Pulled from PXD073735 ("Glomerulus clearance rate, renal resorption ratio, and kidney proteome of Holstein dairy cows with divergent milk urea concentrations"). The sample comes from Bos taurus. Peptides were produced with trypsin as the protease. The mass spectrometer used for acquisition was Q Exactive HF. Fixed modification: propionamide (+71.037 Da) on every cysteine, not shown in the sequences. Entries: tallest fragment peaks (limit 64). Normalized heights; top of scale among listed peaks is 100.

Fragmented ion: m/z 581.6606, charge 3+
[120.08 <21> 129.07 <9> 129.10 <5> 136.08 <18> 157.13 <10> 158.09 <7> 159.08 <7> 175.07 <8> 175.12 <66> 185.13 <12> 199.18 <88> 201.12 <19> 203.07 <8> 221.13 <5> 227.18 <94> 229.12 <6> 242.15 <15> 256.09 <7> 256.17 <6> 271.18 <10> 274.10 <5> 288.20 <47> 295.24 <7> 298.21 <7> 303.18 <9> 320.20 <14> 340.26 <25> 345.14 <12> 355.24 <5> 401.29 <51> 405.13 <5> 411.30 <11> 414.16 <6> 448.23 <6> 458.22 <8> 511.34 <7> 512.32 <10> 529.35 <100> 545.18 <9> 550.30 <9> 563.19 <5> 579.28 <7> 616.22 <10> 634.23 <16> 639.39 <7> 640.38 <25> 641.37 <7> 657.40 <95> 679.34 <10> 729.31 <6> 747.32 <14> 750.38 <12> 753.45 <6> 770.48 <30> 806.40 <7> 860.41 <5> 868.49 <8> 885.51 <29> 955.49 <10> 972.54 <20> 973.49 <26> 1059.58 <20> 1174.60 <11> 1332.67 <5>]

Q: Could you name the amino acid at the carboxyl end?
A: R (arginine).

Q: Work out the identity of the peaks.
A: 129.07 AG internal; 157.13 IA-CO internal; 158.09 y1-NH3; 159.08 GT internal; 175.07 SS internal; 175.12 y1; 185.13 IA internal; 199.18 a2; 201.12 DL-CO internal; 203.07 DS internal; 227.18 b2; 229.12 DL internal; 242.15 LQ internal; 256.09 GTD-H2O internal; 271.18 y2-NH3; 274.10 GTD internal; 288.20 y2; 298.21 LIA internal; 340.26 b3; 345.14 AGTD internal; 355.24 QIL internal; 401.29 y3; 405.13 DSSD internal; 411.30 b4; 511.34 y4-H2O; 512.32 y4-NH3; 529.35 y4; 640.38 y5-NH3; 657.40 y5; 750.38 y14-NH3^2; 770.48 y6; 868.49 y7-NH3; 885.51 y7; 955.49 b10-H2O; 972.54 y8; 973.49 b10; 1059.58 y9; 1174.60 y10; 1332.67 y12

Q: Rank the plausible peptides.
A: LLIAGTDSSDLQQILR
Probability: 0.99